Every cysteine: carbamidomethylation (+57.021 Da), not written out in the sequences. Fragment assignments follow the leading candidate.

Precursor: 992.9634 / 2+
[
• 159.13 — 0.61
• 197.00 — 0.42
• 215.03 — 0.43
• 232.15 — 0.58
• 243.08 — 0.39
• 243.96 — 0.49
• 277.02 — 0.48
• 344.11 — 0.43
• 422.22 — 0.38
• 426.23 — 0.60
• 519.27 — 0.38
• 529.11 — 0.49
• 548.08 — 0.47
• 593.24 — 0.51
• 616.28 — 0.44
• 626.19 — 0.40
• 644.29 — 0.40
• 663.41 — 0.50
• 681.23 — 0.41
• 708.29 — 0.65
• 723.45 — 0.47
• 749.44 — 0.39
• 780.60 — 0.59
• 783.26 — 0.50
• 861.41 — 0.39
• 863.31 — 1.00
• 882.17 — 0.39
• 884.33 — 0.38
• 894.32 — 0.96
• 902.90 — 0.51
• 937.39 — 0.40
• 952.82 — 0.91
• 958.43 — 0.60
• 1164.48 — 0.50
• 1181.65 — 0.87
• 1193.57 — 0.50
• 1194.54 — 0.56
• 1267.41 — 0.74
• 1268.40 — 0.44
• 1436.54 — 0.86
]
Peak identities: 232.15 = y2+ +GR | 593.24 = y5+ +VM[+15.9949]D | 708.29 = y6+ +D | 958.43 = y8+ +HI | 1164.48 = b11+ | 159.13 = imm W
Best match: AVDQAGADWIHIDVM[+15.9949]DGR - probable
Mods: oxidation on M15 | Chemical formula: C84H129N25O29S | Calculated monoisotopic mass: 1983.9109 Da | Explained intensity: 16% | Backbone bonds with an ion: 5 of 17 | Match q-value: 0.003 | Taxon: Trichodesmium erythraeum | Neutral mass: 1983.912 Da

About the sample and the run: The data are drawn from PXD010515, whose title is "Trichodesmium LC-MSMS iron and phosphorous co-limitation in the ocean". The material is from Trichodesmium erythraeum IMS101. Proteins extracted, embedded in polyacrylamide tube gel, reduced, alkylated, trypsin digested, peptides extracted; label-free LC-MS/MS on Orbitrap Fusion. Conditions of this sample: strain: IMS101. Proteins were subjected to digestion with trypsin. Measured on Orbitrap Fusion. Fragment m/z values are accurate only to about 0.5.